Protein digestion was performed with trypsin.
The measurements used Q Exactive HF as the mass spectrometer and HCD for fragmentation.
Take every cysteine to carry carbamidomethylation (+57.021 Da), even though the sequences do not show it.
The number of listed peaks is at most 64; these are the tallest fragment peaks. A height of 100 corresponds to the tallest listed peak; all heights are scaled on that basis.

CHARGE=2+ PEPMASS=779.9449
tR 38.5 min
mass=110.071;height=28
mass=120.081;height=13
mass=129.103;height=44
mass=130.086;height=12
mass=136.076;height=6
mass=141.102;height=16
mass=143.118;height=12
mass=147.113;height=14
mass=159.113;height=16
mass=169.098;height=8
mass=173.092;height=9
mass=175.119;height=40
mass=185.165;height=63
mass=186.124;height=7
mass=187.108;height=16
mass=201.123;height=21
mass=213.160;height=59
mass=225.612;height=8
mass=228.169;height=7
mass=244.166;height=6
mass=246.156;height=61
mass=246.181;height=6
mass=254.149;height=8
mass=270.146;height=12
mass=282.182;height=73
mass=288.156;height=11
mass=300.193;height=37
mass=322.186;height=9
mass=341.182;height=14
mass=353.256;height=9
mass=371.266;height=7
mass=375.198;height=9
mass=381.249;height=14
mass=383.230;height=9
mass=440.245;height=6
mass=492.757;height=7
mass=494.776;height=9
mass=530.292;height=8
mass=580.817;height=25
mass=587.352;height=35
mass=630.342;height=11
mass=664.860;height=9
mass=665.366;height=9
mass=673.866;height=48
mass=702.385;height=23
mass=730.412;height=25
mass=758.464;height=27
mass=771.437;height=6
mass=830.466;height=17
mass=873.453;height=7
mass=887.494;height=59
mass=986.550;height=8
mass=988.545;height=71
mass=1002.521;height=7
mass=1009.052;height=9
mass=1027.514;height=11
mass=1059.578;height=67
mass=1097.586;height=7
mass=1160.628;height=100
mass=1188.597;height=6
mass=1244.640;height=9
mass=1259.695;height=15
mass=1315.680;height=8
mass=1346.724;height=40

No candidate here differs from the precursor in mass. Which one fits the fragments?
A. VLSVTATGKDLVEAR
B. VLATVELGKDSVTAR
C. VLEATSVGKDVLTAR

A. Match counts for b and y ions: 20 for A, 6 for B and 6 for C.

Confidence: 0.99
Fragment matches: [(175.119, "y1"), (246.156, "y2"), (375.198, "y3"), (587.352, "y5"), (702.385, "y6"), (830.466, "y7"), (887.494, "y8"), (988.545, "y9"), (494.776, "y9++"), (1059.578, "y10"), (530.292, "y10++"), (1160.628, "y11"), (580.817, "y11++"), (1259.695, "y12"), (630.342, "y12++"), (1346.724, "y13"), (673.866, "y13++"), (730.412, "y14++"), (213.160, "b2"), (300.193, "b3"), (664.860, "y13-H2O++"), (282.182, "b3-H2O"), (381.249, "b4-H2O"), (185.165, "a2"), (771.437, "p-NH3++"), (159.113, "int. SV-CO"), (169.098, "int. SV-H2O"), (173.092, "int. TA"), (186.124, "int. GK"), (187.108, "int. SV"), (201.123, "int. LS"), (270.146, "int. SVT-H2O"), (288.156, "int. SVT"), (665.366, "y13-H2O++ 13C")]